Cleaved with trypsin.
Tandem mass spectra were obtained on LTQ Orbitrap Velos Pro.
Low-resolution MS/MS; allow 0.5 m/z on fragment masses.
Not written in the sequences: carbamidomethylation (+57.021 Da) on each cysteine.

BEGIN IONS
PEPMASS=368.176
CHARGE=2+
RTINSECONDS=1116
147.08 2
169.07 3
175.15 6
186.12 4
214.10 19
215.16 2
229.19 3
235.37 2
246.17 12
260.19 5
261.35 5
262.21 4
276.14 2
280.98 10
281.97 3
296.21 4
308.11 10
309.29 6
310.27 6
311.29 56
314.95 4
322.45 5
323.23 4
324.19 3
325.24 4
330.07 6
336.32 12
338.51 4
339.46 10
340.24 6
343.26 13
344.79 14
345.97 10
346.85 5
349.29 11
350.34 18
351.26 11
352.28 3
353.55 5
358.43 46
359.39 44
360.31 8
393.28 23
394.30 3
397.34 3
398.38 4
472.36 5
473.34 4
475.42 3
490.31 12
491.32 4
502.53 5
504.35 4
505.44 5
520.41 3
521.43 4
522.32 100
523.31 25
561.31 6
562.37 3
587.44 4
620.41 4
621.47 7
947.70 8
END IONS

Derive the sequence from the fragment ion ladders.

In neutral form, the 2+ precursor at m/z 368.176 has a mass of 734.337 Da.

y ions: C-terminus first, starting mass water plus a proton (19.018):
y1 175.15: +156.13 = R
y2 246.17: +71.02 = A
y3 393.28: +147.11 = maybe F, or M(+15.99)
y4 522.32: +129.04 = E
y5 621.47: +99.15 = V
Last y ion to MH+: 113.87 = maybe N, or G + G

The b ions, taken from the N-terminus, build up from a proton (1.007):
b(n) 214.10: +213.09 = a gap consistent with G + R, or N + V
b(n) 343.26: +129.16 = E
b(n) 490.31: +147.05 = maybe F, or M(+15.99)
b(n) 561.31: +71.00 = A
From the end of the b ladder to the whole peptide (MH+, less water): 156.02 = R

Putting the steps together: <113.87>VE<147.05>AR. This is not a full sequence.

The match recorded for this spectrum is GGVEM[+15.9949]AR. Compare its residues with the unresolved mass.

GG accounts for the 113.87 gap (calc. 114.043).
M[+15.9949] accounts for the 147.05 gap (calc. 147.035).
Its calculated mass is 734.338 Da, and the precursor gives 734.337.

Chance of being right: 99%
Fragment assignments: y1 = 175.15 | y2 = 246.17 | y3 = 393.28 | y4 = 522.32 | y5 = 621.47 | y5^2 = 311.29 | b3 = 214.10 | b4 = 343.26 | b5 = 490.31 | b6 = 561.31 | y2-NH3 = 229.19 | y4-H2O = 504.35 | b4-H2O = 325.24 | b5-H2O = 472.36 | a3 = 186.12 | y3+i = 394.30 | b5+i = 491.32 | y4+i = 523.31 | b6+i = 562.37